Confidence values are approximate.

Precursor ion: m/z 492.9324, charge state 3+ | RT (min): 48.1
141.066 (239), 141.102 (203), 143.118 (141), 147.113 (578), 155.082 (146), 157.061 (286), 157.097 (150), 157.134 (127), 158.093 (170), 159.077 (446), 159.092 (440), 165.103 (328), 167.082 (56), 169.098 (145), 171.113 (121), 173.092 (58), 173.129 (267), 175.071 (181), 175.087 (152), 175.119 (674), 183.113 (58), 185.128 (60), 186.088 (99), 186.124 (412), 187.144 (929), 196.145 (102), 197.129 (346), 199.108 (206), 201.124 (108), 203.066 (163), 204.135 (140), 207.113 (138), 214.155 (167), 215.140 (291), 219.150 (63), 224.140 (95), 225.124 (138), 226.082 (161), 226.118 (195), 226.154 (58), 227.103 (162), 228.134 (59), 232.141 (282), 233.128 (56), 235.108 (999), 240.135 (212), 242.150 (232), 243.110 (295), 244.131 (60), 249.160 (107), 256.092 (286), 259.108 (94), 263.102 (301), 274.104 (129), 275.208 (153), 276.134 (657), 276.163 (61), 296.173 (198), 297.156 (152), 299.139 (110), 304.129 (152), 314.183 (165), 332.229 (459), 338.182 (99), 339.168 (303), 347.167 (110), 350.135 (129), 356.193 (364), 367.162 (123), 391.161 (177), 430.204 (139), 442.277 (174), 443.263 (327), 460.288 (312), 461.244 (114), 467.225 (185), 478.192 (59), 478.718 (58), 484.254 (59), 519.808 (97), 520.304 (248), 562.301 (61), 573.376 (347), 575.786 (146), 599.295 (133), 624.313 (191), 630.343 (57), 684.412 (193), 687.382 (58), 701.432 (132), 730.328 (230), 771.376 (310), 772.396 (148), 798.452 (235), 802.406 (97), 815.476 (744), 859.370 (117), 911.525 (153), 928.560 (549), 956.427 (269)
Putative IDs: {"ASDFQLNQLQGKK": 0.99}
PTMs: none; Precursor mass error: +1.4 ppm; Intensity explained: 31%; Bond coverage: 10 of 12; From protein: Serotransferrin (TF, A0A5F5PPA5); Protein positions: 123-135; Stretches of unproven order: A1-S2, F4-Q5
Peak identities: 141.07 = b2-18, 147.11 = y1, 159.08 = b2, 256.09 = b3-18, 274.10 = b3, 275.21 = y2, 314.18 = int(QGK), 332.23 = y3, 350.14 = int(SDF), 356.19 = int(QLN), 391.16 = int(DFQ), 442.28 = y4-18, 443.26 = y4-17, 460.29 = y4, 478.19 = int(SDFQ), 484.25 = int(QLNQ), 520.30 = y9-17^2, 573.38 = y5, 684.41 = y6-17, 701.43 = y6, 798.45 = y7-17, 815.48 = y7, 911.53 = y8-17, 928.56 = y8

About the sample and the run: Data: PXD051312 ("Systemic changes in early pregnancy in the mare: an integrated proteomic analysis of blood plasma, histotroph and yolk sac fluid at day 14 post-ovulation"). The sample derives from Equus caballus. Plasma lysed in Na2CO3 with inhibitors, sonicated, urea/thiourea denatured, reduced (DTT), alkylated (iodoacetamide), Lys-C/trypsin digested, lipids precipitated with formic acid, desalted; processed in batches of 12; LC-MS/MS on Orbitrap (Exactive Plus / Exploris 480). Proteins were subjected to digestion with trypsin. Acquired with HCD fragmentation.